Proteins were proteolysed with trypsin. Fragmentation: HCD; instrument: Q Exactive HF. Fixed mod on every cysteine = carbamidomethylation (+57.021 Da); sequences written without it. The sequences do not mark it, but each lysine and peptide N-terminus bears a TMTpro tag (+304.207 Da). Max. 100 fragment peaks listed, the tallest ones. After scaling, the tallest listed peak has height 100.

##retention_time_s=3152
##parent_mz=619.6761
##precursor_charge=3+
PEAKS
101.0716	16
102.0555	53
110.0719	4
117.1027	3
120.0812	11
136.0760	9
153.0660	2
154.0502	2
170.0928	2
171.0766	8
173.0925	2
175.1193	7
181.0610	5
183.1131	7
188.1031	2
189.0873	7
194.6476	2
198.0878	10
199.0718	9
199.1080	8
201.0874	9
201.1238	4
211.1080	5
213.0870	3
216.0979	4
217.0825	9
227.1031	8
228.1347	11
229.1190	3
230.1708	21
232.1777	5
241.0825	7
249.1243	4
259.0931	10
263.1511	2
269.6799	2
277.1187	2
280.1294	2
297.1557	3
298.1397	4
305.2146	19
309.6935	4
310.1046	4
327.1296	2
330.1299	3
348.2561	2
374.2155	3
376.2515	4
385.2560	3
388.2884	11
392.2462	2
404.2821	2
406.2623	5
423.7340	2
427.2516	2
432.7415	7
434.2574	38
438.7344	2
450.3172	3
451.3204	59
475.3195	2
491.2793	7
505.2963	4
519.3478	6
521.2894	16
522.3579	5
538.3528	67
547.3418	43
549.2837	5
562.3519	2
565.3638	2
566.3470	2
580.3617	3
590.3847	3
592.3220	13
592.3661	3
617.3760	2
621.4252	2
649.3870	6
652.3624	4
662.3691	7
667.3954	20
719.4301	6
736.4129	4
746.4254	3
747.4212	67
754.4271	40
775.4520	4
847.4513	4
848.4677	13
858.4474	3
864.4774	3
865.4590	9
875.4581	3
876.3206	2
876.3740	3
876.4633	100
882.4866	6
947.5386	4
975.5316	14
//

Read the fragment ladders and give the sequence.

Given a precursor m/z of 619.6761 and a charge of 3+, the neutral mass equals 1856.006 Da.

y series (read from the C-terminus; start 19.018, water plus a proton):
y1 451.3204: +432.3026 = K(+304.21)
y2 538.3528: +87.0324 = S
y3 667.3954: +129.0426 = E
y4 754.4271: +87.0317 = S
y5 882.4866: +128.0595 = Q
From the end of the y ladder to the whole peptide (MH+): 974.53 = a gap, left open

Here is the b series, read from the N-terminus and starting from a proton (1.007):
b1 434.2574: +433.2501 = E with the terminal +304.21
b2 547.3418: +113.0844 = L/I
b4 747.4212: +200.0794 = a gap that fits A + E (order open)
b5 876.4633: +129.0421 = E
b6 975.5316: +99.0683 = V

Sequence with mass gaps: EL<gap 200.0794>EVQSESK. Any L could be I.

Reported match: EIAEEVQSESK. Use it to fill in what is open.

- AE: calculated 200.080, observed 200.0794
Total: 1856.002 Da calculated, 1856.006 Da from the precursor.

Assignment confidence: confident
Interpreted peaks:
m/z 101.0716: imm. Q
m/z 102.0555: imm. E
m/z 173.0925: AE-CO internal
m/z 188.1031: QS-CO internal
m/z 189.0873: SE-CO internal
m/z 198.0878: QS-H2O internal
m/z 199.0718: SE-H2O internal
m/z 201.0874: AE internal
m/z 201.1238: EV-CO internal
m/z 211.1080: EV-H2O internal
m/z 216.0979: QS internal
m/z 217.0825: SE internal
m/z 228.1347: VQ internal
m/z 229.1190: EV internal
m/z 241.0825: EE-H2O internal
m/z 259.0931: EE internal
m/z 269.6799: y2++
m/z 305.2146: whole tag
m/z 330.1299: AEE internal
m/z 406.2623: a1+
m/z 432.7415: y5-H2O++
m/z 434.2574: b1+
m/z 451.3204: y1+
m/z 491.2793: y6++
m/z 519.3478: a2+
m/z 538.3528: y2+
m/z 547.3418: b2+
m/z 590.3847: a3+
m/z 649.3870: y3-H2O+
m/z 667.3954: y3+
m/z 719.4301: a4+
m/z 736.4129: y4-H2O+
m/z 747.4212: b4+
m/z 754.4271: y4+
m/z 848.4677: a5+
m/z 858.4474: b5-H2O+
m/z 864.4774: y5-H2O+
m/z 865.4590: y5-NH3+
m/z 876.4633: b5+
m/z 882.4866: y5+
m/z 947.5386: a6+
m/z 975.5316: b6+